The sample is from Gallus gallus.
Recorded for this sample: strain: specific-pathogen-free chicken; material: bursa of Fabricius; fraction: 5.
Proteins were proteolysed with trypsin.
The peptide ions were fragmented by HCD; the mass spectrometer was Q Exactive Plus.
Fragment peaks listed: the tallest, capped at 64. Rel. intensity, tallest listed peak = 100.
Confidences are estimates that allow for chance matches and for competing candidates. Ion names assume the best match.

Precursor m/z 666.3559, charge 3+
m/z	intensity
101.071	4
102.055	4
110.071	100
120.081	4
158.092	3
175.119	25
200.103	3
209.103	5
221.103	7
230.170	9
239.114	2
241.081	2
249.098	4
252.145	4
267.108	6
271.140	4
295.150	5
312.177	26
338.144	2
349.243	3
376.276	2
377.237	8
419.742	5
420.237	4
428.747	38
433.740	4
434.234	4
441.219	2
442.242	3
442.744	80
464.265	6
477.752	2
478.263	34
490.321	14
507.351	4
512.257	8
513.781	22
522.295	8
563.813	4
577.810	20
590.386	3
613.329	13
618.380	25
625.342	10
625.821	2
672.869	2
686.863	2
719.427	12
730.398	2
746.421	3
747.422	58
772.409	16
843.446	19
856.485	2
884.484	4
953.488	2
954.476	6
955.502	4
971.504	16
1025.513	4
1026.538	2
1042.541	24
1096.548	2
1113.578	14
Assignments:
ion	m/z
imm H	110.07
b5++	442.74
b4	747.42
b6++	478.26
y2	312.18
b3	618.38
y1	175.12
y9	1042.54
b7++	513.78
b8++	577.81
y7	843.45
y6	772.41
y8	971.50
y10	1113.58
b2	490.32
b9++	613.33
a4	719.43
y5	625.34
tag ion	230.17
b1	377.24
y4	512.26
internal EH	267.11
y8-NH3	954.48
internal HA	209.10
y2-NH3	295.15
imm Q	101.07
imm E	102.06
b5	884.48
b5-H2O++	433.74
y9-NH3	1025.51
internal EH-H2O	249.10
internal AAQ	271.14
imm F	120.08
b5-NH3++	434.23
a3	590.39
y1-NH3	158.09
internal AQ	200.10
a1	349.24
b10++	686.86
y3	441.22
y10-NH3	1096.55
b4-NH3	730.40
y11++	625.82
internal EH-CO	239.11
internal EHA	338.14
a5	856.49
y8-H2O	953.49
What it could be:
1. (+229.16)-FLQEHAAQAFLAEHR, firm
Calculated mass: 1996.0482 Da
Matched intensity: 87%
Bond coverage: 14 of 14
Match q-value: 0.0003
Neutral mass: 1996.046 Da